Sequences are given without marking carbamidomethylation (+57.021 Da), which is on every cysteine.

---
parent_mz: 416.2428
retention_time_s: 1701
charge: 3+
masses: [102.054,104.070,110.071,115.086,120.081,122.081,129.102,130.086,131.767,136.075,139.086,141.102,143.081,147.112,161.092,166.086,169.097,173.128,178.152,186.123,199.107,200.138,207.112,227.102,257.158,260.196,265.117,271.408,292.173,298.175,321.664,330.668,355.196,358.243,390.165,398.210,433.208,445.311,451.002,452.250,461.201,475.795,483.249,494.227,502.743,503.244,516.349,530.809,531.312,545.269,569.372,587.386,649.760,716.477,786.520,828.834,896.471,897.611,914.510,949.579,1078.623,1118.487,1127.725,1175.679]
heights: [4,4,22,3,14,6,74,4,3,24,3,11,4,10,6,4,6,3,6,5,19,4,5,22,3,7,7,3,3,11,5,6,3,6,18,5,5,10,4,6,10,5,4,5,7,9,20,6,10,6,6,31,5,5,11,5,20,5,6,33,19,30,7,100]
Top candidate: APEYAKAAGKLK
Probability correct: 99%
Monoisotopic mass: 1245.7081 Da
Precursor mass error: -1.2 ppm
Share of listed intensity explained: 65%
Neutral mass: 1245.707 Da
Stretches of unproven order: G9-K10
Interpreted peaks:
147.11,y1
260.20,y2
445.31,y4
516.35,y5
587.39,y6
358.24,y7++
786.52,y8
949.58,y9
1078.62,y10
1175.68,y11
169.10,b2
461.20,b4
330.67,b6++
129.10,y1-H2O
130.09,y1-NH3
530.81,y10-H2O++
321.66,b6-H2O++
141.10,a2
433.21,a4
115.09,internal AA-CO
143.08,internal AA
186.12,internal GK
199.11,internal PE-CO
200.14,internal AK
227.10,internal PE
257.16,internal AGK
390.17,internal PEY
102.05,imm. E
136.08,imm. Y

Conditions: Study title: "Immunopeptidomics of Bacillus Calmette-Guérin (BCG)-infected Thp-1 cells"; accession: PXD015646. Recorded for this sample: organism: Homo sapiens infected with Mycobacterium bovis BCG; strain: THP-1; material: macrophage-like cells (PMA-differentiated); treatment: infection with BCG-GFP; extract: HLA class I-bound peptides (W6/32 immunoprecipitation); fraction: pooled odd HPLC fractions. Which protease was used? None; the peptides were measured undigested. The peptides were measured on Orbitrap Fusion Lumos.